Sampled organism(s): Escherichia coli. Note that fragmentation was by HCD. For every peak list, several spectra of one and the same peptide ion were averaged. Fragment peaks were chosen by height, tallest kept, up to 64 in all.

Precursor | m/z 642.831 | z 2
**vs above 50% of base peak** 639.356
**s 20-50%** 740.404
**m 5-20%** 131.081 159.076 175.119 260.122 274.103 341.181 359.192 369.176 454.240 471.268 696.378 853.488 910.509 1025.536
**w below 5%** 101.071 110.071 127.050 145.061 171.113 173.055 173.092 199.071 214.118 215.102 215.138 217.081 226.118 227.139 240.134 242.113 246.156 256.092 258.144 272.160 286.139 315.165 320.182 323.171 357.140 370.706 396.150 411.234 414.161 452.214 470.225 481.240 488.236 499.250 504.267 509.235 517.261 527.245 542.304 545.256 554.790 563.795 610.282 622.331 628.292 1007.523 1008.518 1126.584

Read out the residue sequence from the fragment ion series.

The 2+ precursor ion, m/z 642.831, has neutral mass 1283.647 Da.

y series, read from the C-terminus, beginning at water plus a proton (19.018):
y1 175.119: +156.101 = R
y2 246.156: +71.037 = A
y4 471.268: +225.112 = a gap consistent with P + Q
y5 542.304: +71.036 = A
y6 639.356: +97.052 = P
y7 740.404: +101.048 = T
y8 853.488: +113.084 = L/I
y9 910.509: +57.021 = G
y10 1025.536: +115.027 = a mass that would fit D
y11 1126.584: +101.048 = T
Last y ion to whole peptide (MH+): 158.07 = a gap consistent with A + S, or G + T

From the N-terminus, the b series, with one proton (1.007) as its origin:
b2 159.076: +158.069 = a gap consistent with A + S, or G + T
b3 260.122: +101.046 = T
b? 545.256: +285.134 = a gap consistent with E + R, or V + W

The steps fix <158.069>T<115.027>GLTPA<225.112>AR, where a mass stands for residues that they leave open. Read L as L or I.

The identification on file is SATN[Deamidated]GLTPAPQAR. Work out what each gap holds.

The gap of 158.069 is SA, calculated 158.069.
The gap of 115.027 is N[Deamidated], calculated 115.027.
The gap of 225.112 is PQ, calculated 225.111.
Calculated mass 1283.647 Da; observed 1283.647 Da.

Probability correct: 99%
Assigned peaks: imm(Q) 101.071 | a2 131.081 | N[Deamidated]G-CO internal 145.061 | b2 159.076 | GL internal 171.113 | N[Deamidated]G internal 173.055 | AT internal 173.092 | y1 175.119 | TN[Deamidated]-H2O internal 199.071 | LT internal 215.138 | TN[Deamidated] internal 217.081 | PQ internal 226.118 | b3-H2O 242.113 | y2 246.156 | TN[Deamidated]G-H2O internal 256.092 | b3 260.122 | GLT internal 272.160 | TN[Deamidated]G internal 274.103 | N[Deamidated]GL internal 286.139 | y6++ 320.182 | b4-H2O 357.140 | y7++ 370.706 | b5-H2O 414.161 | y4-NH3 454.240 | y4 471.268 | y10-H2O++ 504.267 | a6 517.261 | b6-H2O 527.245 | y5 542.304 | b6 545.256 | y11-H2O++ 554.790 | y11++ 563.795 | y6-NH3 622.331 | b7-H2O 628.292 | y6 639.356 | y7 740.404 | y8 853.488 | y9 910.509 | y10-H2O 1007.523 | y10-NH3 1008.518 | y10 1025.536 | y11 1126.584